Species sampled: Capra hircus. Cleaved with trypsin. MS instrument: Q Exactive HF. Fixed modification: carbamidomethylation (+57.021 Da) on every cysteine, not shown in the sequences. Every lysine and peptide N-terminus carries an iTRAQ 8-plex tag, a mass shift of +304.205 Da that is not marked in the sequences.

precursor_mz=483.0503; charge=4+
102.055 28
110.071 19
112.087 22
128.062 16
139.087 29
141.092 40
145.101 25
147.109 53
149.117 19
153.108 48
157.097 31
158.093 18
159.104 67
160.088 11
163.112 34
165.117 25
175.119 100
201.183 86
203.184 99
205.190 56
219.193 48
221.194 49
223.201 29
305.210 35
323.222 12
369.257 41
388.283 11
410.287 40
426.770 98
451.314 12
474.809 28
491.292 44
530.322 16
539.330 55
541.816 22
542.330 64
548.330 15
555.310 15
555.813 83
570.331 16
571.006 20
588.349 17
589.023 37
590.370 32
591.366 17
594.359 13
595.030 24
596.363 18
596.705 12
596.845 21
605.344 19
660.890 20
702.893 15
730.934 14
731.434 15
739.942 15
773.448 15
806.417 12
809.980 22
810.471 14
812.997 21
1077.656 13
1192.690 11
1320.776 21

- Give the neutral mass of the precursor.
  (m/z − 1.00728) × 4 = 1928.172 Da.

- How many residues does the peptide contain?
  A total of 8 residues.

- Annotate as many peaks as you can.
  y(1) 175.119
b(2)++ 426.770
b(4)++ 555.813
y(6)++ 539.330
b(3)++ 491.292
b(1)++ 369.257
y(4)++ 410.287
tag ion 305.210
y(5)++ 474.809
immonium E 102.055
immonium R-NH3 112.087
y(7)++ 596.845
b(5)++ 605.344
y(1)-NH3 158.093
y(6)-H2O++ 530.322
y(6) 1077.656
y(7) 1192.690

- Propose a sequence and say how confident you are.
  KDEEVLKR
Estimated confidence: near certain, 99%